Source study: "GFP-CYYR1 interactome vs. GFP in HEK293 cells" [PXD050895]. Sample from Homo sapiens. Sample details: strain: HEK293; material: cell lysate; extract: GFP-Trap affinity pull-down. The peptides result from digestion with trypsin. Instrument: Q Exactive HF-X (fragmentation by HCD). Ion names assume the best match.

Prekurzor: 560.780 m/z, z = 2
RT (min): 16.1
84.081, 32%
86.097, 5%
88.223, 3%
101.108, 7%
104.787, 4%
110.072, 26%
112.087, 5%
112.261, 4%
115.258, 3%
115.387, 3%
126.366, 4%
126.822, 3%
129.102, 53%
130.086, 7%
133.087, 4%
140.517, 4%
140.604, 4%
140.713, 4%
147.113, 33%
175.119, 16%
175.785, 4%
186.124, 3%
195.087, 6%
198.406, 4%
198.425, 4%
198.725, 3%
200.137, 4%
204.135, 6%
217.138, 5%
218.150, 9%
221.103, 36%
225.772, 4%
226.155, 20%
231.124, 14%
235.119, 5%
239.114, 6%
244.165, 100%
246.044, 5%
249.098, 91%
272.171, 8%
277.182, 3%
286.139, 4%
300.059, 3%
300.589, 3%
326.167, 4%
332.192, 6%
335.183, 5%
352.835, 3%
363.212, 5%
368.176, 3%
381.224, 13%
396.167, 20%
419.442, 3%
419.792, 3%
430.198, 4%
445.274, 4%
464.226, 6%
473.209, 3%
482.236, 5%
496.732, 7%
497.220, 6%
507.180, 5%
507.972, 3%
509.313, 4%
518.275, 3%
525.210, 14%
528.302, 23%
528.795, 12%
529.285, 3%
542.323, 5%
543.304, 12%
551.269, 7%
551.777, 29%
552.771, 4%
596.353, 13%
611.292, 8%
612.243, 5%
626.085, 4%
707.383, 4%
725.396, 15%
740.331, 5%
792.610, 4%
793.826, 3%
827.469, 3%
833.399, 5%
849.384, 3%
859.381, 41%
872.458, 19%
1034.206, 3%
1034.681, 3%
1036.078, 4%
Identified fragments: 147.113 y1, 244.165 y2, 381.224 y3, 509.313 y4, 596.353 y5, 725.396 y6, 872.458 y7, 249.098 b2, 396.167 b3, 525.210 b4, 612.243 b5, 740.331 b6, 129.102 y1-H2O, 130.086 y1-NH3, 226.155 y2-H2O, 363.212 y3-H2O, 707.383 y6-H2O, 859.381 b7-H2O, 430.198 b7-H2O++, 221.103 a2, 368.176 a3, 551.777 precursor-H2O++, 235.119 int HP, 482.236 int ESKH, 84.081 immonium K-NH3, 101.108 immonium K, 110.072 immonium H
Sequence: (pyro)-QHFESKHPK 0.99
Molecular formula: C51H73N15O14; Backbone bonds with an ion: 7 of 8; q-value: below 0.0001; Taxon: Homo sapiens